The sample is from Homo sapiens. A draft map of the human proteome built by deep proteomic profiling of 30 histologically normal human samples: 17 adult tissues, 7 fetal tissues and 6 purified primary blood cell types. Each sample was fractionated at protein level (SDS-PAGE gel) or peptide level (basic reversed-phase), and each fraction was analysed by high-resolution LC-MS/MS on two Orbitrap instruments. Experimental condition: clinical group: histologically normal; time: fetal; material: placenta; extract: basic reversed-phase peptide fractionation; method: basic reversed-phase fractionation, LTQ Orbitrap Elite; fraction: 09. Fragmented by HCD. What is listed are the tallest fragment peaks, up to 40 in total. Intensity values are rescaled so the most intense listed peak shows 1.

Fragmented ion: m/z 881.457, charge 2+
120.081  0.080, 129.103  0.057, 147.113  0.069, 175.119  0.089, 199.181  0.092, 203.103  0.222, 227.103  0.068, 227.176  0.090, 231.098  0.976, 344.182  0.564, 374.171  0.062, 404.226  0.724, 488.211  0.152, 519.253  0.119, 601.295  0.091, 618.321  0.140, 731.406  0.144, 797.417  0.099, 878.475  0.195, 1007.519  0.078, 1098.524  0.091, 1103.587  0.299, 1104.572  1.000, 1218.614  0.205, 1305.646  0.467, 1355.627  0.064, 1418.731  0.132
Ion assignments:
y1 +R: 175.119
y4 +GAT: 404.226
y5 +D: 519.253
y6 +V: 618.321
y7 +I: 731.406
y8 +F: 878.475
y9 +Q[Deamidated]: 1007.519
y10 +P: 1104.572
y11 +N: 1218.614
y12 +S: 1305.646
y13 +L: 1418.731
b2 +TE: 231.098
b3 +L: 344.182
y6-NH3: 601.295
a2: 203.103
int(LL-CO): 199.181
int(PQ[Deamidated]): 227.103
int(LL): 227.176
int(PQ[Deamidated]F): 374.171
int(NPQ[Deamidated]F): 488.211
Imm-F: 120.081
Top hit: TELLSNPQ[Deamidated]FIVDGATR, fairly confident, 95%
Modifications: deamidation on Q8
Formula: C77H124N20O27
Monoisotopic mass: 1760.8945 Da
Order not fixed by the main ion series: T1-E2, G13-T15